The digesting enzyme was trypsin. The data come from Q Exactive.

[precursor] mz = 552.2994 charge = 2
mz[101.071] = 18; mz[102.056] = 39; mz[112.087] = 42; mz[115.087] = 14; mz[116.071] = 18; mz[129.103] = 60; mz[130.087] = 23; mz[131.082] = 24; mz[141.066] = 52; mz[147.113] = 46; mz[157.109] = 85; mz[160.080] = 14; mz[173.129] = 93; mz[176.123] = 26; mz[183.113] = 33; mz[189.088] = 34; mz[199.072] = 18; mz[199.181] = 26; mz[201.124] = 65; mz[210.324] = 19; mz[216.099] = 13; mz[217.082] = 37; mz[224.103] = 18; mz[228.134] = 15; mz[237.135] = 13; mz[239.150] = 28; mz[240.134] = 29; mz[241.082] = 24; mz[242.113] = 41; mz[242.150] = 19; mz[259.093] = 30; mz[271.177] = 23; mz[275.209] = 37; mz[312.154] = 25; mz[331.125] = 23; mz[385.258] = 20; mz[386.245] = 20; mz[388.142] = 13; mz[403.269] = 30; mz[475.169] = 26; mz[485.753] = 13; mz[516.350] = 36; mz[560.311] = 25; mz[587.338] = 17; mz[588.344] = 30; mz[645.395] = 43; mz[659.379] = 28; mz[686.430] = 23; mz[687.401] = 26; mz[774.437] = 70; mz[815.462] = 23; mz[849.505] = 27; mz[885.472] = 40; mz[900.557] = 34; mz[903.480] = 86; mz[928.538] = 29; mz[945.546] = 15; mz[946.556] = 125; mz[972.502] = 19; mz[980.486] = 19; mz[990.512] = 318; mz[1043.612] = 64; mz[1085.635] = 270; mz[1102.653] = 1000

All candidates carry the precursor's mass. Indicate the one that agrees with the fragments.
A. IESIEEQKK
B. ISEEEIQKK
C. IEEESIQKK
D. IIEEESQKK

Option B. For the b and y ions, the match counts are 5 for A, 9 for B, 5 for C and 4 for D.

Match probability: 0.99
Annotated peaks:
101.071  immonium Q
102.056  immonium E
129.103  y1-H2O
130.087  y1-NH3
147.113  y1
173.129  a2
183.113  b2-H2O
201.124  b2
275.209  y2
312.154  b3-H2O
385.258  y3-H2O
386.245  y3-NH3
403.269  y3
475.169  int SEEE
516.350  y4
645.395  y5
774.437  y6
885.472  y7-H2O
903.480  y7
972.502  y8-H2O
990.512  y8